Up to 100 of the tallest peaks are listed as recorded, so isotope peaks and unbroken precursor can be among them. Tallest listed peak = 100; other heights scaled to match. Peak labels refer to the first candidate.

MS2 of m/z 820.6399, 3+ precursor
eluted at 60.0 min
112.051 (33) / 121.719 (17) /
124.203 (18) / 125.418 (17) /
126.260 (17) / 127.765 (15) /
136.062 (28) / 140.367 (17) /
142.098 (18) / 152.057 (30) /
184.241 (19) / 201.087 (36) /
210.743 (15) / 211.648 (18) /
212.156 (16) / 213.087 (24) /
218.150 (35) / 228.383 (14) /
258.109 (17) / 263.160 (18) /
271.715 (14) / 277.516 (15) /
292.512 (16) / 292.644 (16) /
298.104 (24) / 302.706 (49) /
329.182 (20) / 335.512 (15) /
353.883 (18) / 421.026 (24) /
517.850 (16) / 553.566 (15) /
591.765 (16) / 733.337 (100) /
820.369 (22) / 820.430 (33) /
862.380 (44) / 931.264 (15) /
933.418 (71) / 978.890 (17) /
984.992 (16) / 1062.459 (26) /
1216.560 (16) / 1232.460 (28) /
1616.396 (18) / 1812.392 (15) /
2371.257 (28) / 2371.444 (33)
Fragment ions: {"218.150": "y2", "258.109": "internal-AEG", "298.104": "b3-H2O", "329.182": "y3-H2O", "733.337": "y7", "862.380": "y8", "933.418": "y9", "1062.459": "y10"}
Proposed sequence: EEGEQEEGET[Phospho]EAEAEGEEAEAK (low)
Observed mass: 2458.898 Da

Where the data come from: The sample was taken from Homo sapiens. The sample: material: brain tissue, CA1 field of hippocampus; clinical group: Alzheimer's disease (Braak stage III-IV); extract: Fe(III)-IMAC phosphopeptide enrichment. Digestion: trypsin. The peptide ions were fragmented by HCD; the mass spectrometer was Q Exactive HF.